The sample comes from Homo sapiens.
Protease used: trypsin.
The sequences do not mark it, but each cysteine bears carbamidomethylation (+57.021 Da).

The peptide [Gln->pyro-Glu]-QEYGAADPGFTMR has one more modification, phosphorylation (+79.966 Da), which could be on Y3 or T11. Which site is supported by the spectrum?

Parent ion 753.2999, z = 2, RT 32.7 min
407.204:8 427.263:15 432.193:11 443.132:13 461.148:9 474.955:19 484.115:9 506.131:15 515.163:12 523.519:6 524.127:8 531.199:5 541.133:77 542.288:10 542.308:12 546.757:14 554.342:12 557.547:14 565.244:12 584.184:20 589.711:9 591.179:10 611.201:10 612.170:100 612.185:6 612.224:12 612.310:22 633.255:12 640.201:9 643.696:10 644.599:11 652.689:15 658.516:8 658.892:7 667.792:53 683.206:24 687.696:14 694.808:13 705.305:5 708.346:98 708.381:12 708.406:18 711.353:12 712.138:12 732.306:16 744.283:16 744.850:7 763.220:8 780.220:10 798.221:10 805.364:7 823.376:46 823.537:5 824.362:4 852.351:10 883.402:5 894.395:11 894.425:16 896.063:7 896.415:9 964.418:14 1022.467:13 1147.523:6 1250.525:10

The location is Y3: [Gln->pyro-Glu]-QEY[Phospho]GAADPGFTMR. A fit to b(4) at 541.133, b(5) at 612.170 and y(6) at 708.346 is obtained with Y3 and not with T11.

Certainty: high, 90%
Explained peaks: 407.204 (y(3)); 708.346 (y(6)); 823.376 (y(7)); 894.425 (y(8)); 1022.467 (y(10)); 633.255 (y(11)^2+); 484.115 (b(3)); 541.133 (b(4)); 612.170 (b(5)); 683.206 (b(6)); 798.221 (b(7)); 805.364 (y(7)-H2O); 780.220 (b(7)-H2O); 744.283 (parent-H2O^2+); 443.132 (int. Y[Phospho]GAA)